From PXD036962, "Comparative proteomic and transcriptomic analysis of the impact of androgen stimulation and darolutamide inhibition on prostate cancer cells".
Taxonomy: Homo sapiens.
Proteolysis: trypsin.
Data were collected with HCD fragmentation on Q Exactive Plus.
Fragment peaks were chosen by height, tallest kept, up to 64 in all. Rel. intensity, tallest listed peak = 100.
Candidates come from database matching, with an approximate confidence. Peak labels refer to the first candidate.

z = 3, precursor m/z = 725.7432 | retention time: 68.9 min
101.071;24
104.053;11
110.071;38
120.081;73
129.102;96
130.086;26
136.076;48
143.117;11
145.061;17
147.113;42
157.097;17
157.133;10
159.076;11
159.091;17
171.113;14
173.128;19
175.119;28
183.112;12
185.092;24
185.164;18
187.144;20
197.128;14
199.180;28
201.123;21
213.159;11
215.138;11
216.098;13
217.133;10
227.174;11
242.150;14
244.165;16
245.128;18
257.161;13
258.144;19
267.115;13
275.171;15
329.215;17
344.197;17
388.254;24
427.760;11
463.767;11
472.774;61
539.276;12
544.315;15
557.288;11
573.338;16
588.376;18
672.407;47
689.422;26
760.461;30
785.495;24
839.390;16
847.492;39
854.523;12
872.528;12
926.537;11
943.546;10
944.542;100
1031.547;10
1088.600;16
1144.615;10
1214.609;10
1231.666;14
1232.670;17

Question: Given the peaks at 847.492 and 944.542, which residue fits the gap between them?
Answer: Gap of 97.050 observed, consistent with residue mass 97.053 for proline (P).

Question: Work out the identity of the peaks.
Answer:
ion	m/z
y1 +K	147.113
y2 +Q	275.171
y3 +L	388.254
y5 +SI	588.376
y6 +T	689.422
y7 +A	760.461
y8 +S	847.492
y9 +P	944.542
y9++	472.774
y11 +GS	1088.600
y13 +GS	1232.670
b3 +KLS	329.215
b5 +PF	573.338
b6 +V	672.407
b7 +L	785.495
b8 +S	872.528
b9 +A	943.546
b11++ +GS	544.315
b12 +G	1144.615
b13 +S	1231.666
y1-H2O	129.102
y1-NH3	130.086
y2-H2O	257.161
y2-NH3	258.144
b8-H2O	854.523
b8-H2O++	427.760
b9-NH3	926.537
b9-NH3++	463.767
internal GS	145.061
internal SP-CO	157.097
internal SA	159.076
internal LS-CO	173.128
internal LS-H2O	183.112
internal SP	185.092
internal VL-CO	185.164
internal IL-CO	199.180
internal LS	201.123
internal VL	213.159
internal SAG	216.098
internal PF-CO	217.133
internal IL	227.174
internal LQ	242.150
internal PF	245.128
internal PFV	344.197
imm. Q	101.071
imm. F	120.081

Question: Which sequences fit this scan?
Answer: KLSPFVLSAGSGSPSATSILQK
Reliability: confident

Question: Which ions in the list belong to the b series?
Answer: b3, b5, b6, b7, b8, b9, b11, b12 and b13.